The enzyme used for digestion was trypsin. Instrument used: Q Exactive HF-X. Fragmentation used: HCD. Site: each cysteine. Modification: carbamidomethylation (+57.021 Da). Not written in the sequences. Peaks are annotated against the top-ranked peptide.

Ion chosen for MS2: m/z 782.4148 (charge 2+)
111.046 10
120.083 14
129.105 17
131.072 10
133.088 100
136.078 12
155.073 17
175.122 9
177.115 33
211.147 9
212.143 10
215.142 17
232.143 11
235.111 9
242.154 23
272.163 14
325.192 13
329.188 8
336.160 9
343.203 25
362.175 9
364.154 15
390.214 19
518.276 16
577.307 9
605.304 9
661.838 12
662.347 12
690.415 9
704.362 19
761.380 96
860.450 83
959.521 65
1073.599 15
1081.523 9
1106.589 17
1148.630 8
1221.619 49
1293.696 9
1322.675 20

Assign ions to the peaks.
F immonium at 120.083; y1 at 175.122; internal-IT at 215.142; y2 at 232.143; b3 at 242.154; internal-GIT at 272.163; b4-H2O at 325.192; b4 at 343.203; internal-N(deam)FV at 362.175; internal-TN(deam)F at 364.154; y4 at 390.214; y5 at 518.276; a6 at 577.307; b6 at 605.304; y12^2 at 661.838; y7 at 761.380; y9 at 959.521; y10 at 1106.589; y11 at 1221.619; y12 at 1322.675

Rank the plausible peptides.
AGITN(deam)FVVGWQSAGR
Confidence in the match: secure, 99%
Next best: none in contention

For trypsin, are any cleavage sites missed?
No, none.

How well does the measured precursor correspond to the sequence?
The calculated m/z is 782.3993, so the error is +19.8 ppm.

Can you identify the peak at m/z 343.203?
mz=343.203; ion=b4; description=the first 4 residues (AGIT), charge 1+

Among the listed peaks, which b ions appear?
b3, b4 and b6.